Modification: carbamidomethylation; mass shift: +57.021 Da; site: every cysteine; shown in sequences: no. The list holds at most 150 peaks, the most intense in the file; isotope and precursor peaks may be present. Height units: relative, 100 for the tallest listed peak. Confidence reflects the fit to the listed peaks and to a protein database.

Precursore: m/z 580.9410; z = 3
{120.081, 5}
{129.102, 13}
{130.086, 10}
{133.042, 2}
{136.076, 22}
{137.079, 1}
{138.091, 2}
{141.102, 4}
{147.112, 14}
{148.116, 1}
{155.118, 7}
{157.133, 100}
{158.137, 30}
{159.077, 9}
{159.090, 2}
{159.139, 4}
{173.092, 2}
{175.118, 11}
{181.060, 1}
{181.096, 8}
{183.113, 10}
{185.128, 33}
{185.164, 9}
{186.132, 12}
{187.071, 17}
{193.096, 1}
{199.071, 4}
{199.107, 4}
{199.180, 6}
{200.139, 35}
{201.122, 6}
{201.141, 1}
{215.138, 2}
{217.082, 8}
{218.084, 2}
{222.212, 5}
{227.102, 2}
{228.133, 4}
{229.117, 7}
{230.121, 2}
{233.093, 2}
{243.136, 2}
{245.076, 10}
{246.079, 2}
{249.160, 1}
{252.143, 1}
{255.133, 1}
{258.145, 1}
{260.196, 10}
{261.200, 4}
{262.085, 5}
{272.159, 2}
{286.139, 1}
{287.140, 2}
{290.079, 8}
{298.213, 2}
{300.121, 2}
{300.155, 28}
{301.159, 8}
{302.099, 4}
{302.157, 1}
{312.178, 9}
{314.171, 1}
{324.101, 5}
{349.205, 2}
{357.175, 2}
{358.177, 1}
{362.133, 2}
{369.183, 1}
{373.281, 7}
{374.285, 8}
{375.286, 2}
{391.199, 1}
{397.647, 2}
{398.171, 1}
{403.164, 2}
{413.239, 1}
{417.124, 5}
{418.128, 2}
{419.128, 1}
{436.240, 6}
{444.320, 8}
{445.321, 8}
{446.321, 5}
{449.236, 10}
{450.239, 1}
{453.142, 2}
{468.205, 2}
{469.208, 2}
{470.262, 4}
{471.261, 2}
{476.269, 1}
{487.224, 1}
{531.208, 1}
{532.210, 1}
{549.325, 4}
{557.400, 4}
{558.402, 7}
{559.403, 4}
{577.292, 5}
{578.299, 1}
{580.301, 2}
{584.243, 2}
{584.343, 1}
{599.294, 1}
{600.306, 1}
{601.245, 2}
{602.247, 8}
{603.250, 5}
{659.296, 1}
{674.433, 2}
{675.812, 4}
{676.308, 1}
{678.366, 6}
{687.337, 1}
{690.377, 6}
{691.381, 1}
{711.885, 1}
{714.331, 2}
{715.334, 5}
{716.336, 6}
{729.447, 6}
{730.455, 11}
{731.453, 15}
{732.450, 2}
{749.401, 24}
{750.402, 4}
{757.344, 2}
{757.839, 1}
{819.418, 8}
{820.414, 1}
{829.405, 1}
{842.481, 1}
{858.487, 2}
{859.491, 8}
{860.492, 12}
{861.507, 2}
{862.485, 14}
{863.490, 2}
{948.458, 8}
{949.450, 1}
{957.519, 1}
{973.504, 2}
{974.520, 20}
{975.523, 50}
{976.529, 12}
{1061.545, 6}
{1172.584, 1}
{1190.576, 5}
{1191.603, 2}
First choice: NLYCELEELQHHR
P(correct): 0.99
Other contenders: none close
Mods: only the fixed ones | Elemental formula: C74H113N23O24S | Bonds covered: 11 of 12 | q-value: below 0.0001 | Source protein: Coiled-coil domain-containing protein 136 (Ccdc136, Q3TVA9) | Species: Mus musculus
Peaks accounted for: 175.118 = y1, 312.178 = y2, 449.236 = y3, 577.292 = y4, 690.377 = y5, 819.418 = y6, 948.458 = y7, 1061.545 = y8, 1190.576 = y9, 675.812 = y10(2+), 757.344 = y11(2+), 228.133 = b2, 391.199 = b3, 1172.584 = y9-H2O, 200.139 = a2, 133.042 = imm C(cam), 136.076 = imm Y, 137.079 = imm Y 13C, 201.141 = a2 13C, 450.239 = y3 13C, 578.299 = y4 13C, 676.308 = y10(2+) 13C, 691.381 = y5 13C, 757.839 = y11(2+) 13C
Likely interfering peptide: DALLAELSTTK (2+), giving 147.112 = y1, 187.071 = b2, 300.155 = b3, 349.205 = y3, 413.239 = b4, 436.240 = y4, 549.325 = y5, 678.366 = y6, 749.401 = y7, 862.485 = y8

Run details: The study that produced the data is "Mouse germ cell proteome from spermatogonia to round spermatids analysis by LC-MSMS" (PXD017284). The sample was taken from Mus musculus. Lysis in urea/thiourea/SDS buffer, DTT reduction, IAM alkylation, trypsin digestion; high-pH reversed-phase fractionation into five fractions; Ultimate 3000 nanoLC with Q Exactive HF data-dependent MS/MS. Recorded for this sample: material: male germ cells; time: round spermatids; fraction: fraction 1. Digest: trypsin. Spectra from Q Exactive HF, fragmentation method HCD.